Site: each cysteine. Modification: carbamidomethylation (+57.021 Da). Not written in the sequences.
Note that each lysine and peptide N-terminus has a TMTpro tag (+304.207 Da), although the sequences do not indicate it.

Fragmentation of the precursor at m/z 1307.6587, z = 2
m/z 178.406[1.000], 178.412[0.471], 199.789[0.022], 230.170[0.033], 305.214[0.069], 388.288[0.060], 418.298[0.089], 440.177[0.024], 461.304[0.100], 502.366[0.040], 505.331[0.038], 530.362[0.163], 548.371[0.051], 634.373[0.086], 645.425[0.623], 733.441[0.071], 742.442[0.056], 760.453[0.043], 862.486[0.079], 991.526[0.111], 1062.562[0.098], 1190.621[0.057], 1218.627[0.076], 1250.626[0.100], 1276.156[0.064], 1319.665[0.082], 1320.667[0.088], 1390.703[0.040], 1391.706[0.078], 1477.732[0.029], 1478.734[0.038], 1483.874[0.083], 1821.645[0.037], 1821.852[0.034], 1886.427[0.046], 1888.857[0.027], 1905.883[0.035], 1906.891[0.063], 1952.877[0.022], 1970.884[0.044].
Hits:
1. LSEVEEAQEASM[+15.9949]ETDPKP | 99%
PTMs: oxidation on M12
Precursor error: +2.0 ppm
Share of listed intensity explained: 46%
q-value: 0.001
From protein: THO complex subunit 7 (THOC7, Q6I9Y2)
Observed mass: 2613.303 Da
Matched peaks:
305.214  tag ion
418.298  b1
505.331  b2
530.362  y2-H2O
548.371  y2
634.373  b3
645.425  y3
733.441  b4
742.442  y4-H2O
760.453  y4
862.486  b5
991.526  b6
1062.562  b7
1190.621  b8
1319.665  b9
1320.667  b9 M+1
1390.703  b10
1477.732  b11
1478.734  b11 M+1
1905.883  b15-CH4SO
1906.891  b15-CH4SO M+1

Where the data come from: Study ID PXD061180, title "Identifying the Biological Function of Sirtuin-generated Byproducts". The origin of the sample is Homo sapiens. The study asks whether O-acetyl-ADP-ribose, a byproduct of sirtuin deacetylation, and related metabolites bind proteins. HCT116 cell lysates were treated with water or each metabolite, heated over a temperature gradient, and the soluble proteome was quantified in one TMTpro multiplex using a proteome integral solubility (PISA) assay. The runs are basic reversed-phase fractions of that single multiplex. The sample: strain: HCT116; material: cell lysate; extract: soluble fraction after 48-58 °C heat gradient; multiplexed treatments: water control, O-acetyl-ADP-ribose, ADP-ribose, nicotinamide, NAD, AMP (1 mM each). Proteolytic enzyme: trypsin. The measurements used Orbitrap Fusion Lumos as the mass spectrometer and HCD for fragmentation.